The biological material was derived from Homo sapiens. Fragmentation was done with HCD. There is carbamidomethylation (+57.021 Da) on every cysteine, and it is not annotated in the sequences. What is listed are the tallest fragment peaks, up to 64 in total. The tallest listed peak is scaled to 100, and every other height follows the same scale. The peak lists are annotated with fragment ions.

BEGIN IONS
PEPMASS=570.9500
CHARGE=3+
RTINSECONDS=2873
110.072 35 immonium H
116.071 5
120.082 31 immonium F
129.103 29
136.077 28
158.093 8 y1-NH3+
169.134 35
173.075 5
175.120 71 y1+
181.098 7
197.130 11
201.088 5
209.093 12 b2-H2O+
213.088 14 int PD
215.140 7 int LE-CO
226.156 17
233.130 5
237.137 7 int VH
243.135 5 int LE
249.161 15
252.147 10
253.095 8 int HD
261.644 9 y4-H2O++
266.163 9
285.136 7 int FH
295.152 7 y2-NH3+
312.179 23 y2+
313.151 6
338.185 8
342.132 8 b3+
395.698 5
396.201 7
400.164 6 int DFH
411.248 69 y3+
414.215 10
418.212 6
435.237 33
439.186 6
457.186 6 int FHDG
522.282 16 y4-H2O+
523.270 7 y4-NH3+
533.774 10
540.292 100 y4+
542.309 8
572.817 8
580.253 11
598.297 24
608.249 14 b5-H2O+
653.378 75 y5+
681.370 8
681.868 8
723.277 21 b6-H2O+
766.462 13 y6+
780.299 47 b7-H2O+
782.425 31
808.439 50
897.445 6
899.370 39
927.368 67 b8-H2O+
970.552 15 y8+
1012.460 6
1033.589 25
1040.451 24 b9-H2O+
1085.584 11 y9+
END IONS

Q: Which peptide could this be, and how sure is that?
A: EPDFHDGFLLEVHR (0.99)

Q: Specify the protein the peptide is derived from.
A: Centrosomal protein of 76 kDa (CEP76, Q8TAP6), residues 157 to 170.

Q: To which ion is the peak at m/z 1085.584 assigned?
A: At m/z 1085.584: y9+, corresponding to the last 9 residues (DGFLLEVHR), charge 1+.

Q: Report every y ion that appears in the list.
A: y1, y2, y3, y4, y5, y6, y8 and y9.